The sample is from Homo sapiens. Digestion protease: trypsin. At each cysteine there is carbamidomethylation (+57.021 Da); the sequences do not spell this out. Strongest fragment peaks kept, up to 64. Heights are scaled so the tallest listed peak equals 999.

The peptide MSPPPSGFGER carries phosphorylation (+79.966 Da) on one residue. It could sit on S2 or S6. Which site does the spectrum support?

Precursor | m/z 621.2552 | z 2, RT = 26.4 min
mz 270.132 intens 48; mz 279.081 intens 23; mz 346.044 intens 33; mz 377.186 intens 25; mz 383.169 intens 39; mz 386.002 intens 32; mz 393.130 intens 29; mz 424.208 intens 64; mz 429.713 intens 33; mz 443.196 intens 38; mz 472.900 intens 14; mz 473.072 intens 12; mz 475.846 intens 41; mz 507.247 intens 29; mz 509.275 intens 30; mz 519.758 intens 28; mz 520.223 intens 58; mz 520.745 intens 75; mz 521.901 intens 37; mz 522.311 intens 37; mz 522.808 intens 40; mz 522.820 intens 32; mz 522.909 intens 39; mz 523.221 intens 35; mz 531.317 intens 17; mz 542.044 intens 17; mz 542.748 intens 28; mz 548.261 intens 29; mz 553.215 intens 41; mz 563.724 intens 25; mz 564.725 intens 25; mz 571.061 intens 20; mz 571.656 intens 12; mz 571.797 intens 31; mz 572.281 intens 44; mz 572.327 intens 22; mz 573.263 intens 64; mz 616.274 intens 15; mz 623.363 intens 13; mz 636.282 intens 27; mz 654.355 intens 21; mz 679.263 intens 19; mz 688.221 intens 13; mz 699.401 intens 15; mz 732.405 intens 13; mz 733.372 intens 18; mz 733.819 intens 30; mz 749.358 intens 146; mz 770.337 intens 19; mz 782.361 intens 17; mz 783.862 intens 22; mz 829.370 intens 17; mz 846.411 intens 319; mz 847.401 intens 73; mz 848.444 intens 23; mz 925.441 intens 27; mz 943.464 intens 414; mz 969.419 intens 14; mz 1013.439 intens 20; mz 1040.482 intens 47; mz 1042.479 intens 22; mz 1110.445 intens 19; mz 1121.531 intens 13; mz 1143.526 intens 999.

S2 bears the modification, and the peptide is MS[Phospho]PPPSGFGER. S2 accounts for y7 at 749.358, y8 at 846.411 and y9 at 943.464, which S6 cannot do.

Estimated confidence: 99%
Assigned peaks:
  636.282 b7-H3PO4
  749.358 y7
  829.370 y8-NH3
  846.411 y8
  925.441 y9-H2O
  943.464 y9
  969.419 b10-H3PO4
  1110.445 y10